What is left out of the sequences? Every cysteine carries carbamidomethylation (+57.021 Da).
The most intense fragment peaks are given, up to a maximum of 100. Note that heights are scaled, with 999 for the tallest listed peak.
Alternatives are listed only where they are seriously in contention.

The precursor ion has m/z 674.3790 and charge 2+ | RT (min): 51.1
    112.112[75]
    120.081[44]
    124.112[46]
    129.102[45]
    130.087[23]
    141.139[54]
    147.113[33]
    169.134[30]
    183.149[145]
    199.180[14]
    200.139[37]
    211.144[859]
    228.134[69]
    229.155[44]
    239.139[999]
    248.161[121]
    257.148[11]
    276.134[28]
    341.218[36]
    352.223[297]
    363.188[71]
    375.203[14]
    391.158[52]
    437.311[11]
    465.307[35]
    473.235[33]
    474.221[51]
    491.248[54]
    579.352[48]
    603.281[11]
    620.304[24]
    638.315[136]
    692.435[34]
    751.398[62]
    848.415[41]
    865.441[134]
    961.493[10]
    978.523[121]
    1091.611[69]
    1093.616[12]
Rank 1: [+42.0106]-TLLLNIFQDTK - 99%
From protein: ERO1-like protein beta (ERO1B, Q86YB8); Organism: Homo sapiens; Neutral mass: 1346.743 Da; Order not shown by the fragments: T1-L2
Annotated peaks: 147.113 is y1, 248.161 is y2, 363.188 is y3, 491.248 is y4, 638.315 is y5, 751.398 is y6, 865.441 is y7, 978.523 is y8, 1091.611 is y9, 257.148 is b2, 129.102 is y1-H2O, 130.087 is y1-NH3, 473.235 is y4-H2O, 474.221 is y4-NH3, 620.304 is y5-H2O, 848.415 is y7-NH3, 961.493 is y8-NH3, 239.139 is b2-H2O, 352.223 is b3-H2O, 465.307 is b4-H2O, 579.352 is b5-H2O, 692.435 is b6-H2O, 229.155 is a2, 200.139 is internal-LN-CO, 228.134 is internal-LN, 276.134 is internal-FQ, 341.218 is internal-LLN, 375.203 is internal-NIF, 391.158 is internal-FQD, 120.081 is immonium F

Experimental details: Sampled organism(s): Homo sapiens. enzyme=trypsin. Tandem mass spectra were obtained by HCD.